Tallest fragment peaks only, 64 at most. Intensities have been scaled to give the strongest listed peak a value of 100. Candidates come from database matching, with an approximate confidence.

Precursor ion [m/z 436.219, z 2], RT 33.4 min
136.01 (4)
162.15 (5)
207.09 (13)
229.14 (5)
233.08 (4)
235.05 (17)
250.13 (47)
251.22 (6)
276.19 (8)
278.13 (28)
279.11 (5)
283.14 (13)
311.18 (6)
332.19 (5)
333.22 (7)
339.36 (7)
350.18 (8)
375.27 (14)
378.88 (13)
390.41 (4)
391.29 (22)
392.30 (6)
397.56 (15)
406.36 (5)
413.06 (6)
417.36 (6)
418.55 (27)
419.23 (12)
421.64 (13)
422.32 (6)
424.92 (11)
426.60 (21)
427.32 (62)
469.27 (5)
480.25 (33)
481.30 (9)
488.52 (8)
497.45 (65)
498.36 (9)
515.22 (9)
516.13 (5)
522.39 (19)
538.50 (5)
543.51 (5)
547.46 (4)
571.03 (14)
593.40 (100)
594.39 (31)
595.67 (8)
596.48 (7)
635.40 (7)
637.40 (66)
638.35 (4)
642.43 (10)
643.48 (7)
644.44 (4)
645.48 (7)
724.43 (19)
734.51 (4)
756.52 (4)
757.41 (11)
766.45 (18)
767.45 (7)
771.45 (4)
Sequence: FSDFVTR
Probability correct: 0.99
Molecular formula: C40H58N10O12; Measured neutral mass: 870.423 Da
Interpreted peaks: a2 at 207.09; b2 at 235.05; y2 at 276.19; b3-H2O at 332.19; b3 at 350.18; y3 at 375.27; precursor-H2O(2+) at 427.32; a4 at 469.27; b4 at 497.45; b4+i at 498.36; y4 at 522.39; y5 at 637.40; y5+i at 638.35; y6 at 724.43

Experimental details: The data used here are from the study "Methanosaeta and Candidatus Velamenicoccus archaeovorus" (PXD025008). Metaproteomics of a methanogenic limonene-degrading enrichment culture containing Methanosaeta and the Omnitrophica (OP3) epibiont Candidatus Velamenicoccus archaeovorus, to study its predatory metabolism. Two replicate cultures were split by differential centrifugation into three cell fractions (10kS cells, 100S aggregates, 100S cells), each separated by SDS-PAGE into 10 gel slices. The peptides come from proteins digested with trypsin. Spectra were recorded on LTQ Orbitrap Velos using CID fragmentation. The fragment scans are low resolution (about ±0.5 m/z).